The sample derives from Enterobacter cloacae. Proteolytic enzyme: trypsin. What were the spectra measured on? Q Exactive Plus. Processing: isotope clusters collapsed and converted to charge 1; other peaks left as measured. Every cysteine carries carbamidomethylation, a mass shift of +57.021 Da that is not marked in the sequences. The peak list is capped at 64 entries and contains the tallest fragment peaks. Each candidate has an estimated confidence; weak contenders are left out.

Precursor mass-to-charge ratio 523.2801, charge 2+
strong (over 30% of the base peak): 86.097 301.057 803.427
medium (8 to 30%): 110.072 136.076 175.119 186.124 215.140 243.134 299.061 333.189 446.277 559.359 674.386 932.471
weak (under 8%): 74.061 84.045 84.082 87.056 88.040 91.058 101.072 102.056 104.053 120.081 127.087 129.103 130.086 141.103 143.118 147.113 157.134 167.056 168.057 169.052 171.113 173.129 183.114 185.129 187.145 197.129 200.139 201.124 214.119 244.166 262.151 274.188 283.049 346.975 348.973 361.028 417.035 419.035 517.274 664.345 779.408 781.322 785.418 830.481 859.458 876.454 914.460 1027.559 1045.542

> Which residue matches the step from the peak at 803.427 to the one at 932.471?
The separation is 129.044, consistent with glutamate (E) at residue mass 129.043.

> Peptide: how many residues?
Its length is 9 residues.

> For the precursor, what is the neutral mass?
Applying (m/z − 1.00728) × 2 yields 1044.546 Da.

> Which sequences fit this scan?
1. IEEDLLGTR (99%)

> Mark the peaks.
175.119 -> y1 +R | 333.189 -> y3 +GT | 446.277 -> y4 +L | 559.359 -> y5 +L | 674.386 -> y6 +D | 803.427 -> y7 +E | 932.471 -> y8 +E | 243.134 -> b2 +IE | 785.418 -> y7-H2O | 914.460 -> y8-H2O | 215.140 -> a2 | 143.118 -> int(LG-CO) | 171.113 -> int(LG) | 74.061 -> immonium T | 84.045 -> immonium E-H2O | 86.097 -> immonium L/I | 88.040 -> immonium D | 102.056 -> immonium E

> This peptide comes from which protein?
Aspartate ammonia-lyase (TUM16652_04680, A0ABD0BP20), residues 7 to 15; the same sequence is also encoded elsewhere (other genes: 2).

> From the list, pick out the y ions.
y1, y3, y4, y5, y6, y7 and y8.

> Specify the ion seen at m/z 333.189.
m/z 333.189 corresponds to y3, i.e. the last 3 residues (GTR), charge 1+.